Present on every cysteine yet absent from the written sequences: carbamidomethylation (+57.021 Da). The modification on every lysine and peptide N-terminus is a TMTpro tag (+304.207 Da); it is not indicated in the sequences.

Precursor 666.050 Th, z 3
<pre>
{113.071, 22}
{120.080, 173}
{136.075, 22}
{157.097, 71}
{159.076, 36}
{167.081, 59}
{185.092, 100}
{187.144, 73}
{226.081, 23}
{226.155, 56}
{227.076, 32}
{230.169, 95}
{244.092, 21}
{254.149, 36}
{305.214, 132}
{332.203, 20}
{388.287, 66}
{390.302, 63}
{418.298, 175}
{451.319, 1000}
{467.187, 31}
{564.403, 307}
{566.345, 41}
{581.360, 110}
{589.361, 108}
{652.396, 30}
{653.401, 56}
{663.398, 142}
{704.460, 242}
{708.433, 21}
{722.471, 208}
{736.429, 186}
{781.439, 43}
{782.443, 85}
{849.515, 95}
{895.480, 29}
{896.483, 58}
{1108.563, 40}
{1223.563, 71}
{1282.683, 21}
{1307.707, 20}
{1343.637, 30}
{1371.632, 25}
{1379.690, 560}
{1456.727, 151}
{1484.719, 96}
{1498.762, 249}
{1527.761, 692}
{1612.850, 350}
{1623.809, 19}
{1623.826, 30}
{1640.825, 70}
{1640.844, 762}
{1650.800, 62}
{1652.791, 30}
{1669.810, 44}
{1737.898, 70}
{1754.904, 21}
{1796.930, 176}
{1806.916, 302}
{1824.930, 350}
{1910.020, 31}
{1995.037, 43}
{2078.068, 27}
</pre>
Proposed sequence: GLNFLLNEQPDK
Match confidence: 95%
Elemental formula: C78[13C]14H148N18[15N]4O26
Calculated mass: 1995.1286 Da
Explained intensity: 23%
Bond coverage: 6 of 11
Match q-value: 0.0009
Peaks accounted for: {"y1": 451.319, "y2": 566.345, "y3": 663.398, "y3++": 332.203, "b3": 589.361, "b4": 736.429, "b5": 849.515, "a4": 708.433, "immonium F": 120.080, "tag ion": 305.214}

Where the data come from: The peptides come from proteins digested with trypsin. The instrument in this experiment was Orbitrap Exploris 480. Fragment peaks have been charge-reduced to 1+ wherever their charge could be determined.